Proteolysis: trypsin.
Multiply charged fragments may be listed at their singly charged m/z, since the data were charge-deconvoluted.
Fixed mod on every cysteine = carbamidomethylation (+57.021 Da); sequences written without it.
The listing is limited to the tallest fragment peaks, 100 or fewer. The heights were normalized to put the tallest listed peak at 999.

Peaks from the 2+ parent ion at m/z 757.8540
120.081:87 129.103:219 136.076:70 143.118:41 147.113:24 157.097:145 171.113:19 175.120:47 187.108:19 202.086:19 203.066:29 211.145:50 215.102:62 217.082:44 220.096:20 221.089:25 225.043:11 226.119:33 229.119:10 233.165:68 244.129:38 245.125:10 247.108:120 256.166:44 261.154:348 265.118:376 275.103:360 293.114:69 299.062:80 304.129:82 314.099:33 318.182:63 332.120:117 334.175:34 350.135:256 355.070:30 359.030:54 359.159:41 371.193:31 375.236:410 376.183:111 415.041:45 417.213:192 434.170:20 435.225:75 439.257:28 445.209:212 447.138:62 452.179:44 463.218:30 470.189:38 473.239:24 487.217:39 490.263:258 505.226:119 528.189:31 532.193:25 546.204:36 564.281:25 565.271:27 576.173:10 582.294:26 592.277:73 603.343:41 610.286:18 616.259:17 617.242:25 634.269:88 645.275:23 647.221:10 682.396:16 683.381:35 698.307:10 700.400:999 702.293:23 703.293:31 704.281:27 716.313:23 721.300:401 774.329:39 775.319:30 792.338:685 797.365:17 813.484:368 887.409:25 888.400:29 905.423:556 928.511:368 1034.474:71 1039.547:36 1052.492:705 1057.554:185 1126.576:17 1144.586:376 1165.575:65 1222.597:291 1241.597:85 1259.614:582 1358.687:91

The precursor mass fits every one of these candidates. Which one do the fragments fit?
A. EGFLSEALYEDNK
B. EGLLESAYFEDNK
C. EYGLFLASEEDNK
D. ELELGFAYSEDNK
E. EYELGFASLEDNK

Option C, EYGLFLASEEDNK. Series b and y, matched ions: 4 for A, 5 for B, 15 for C, 5 for D and 6 for E.

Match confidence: 99%
Identified fragments:
y1 147.113
y2 261.154
y3 376.183
y4 505.226
y5 634.269
y6 721.300
y7 792.338
y8 905.423
y9 1052.492
y10 1165.575
y11 1222.597
b2 293.114
b3 350.135
b4 463.218
b5 610.286
y1-H2O 129.103
y2-NH3 244.129
y3-NH3 359.159
y4-H2O 487.217
y5-H2O 616.259
y5-NH3 617.242
y6-H2O 703.293
y6-NH3 704.281
y7-H2O 774.329
y8-H2O 887.409
y8-NH3 888.400
y9-H2O 1034.474
b2-H2O 275.103
b3-H2O 332.120
b4-H2O 445.209
b5-H2O 592.277
a2 265.118
a4 435.225
a5 582.294
int GL-CO 143.118
int GL 171.113
int SE 217.082
int GLF 318.182
int YGL 334.175
immonium F 120.081
immonium Y 136.076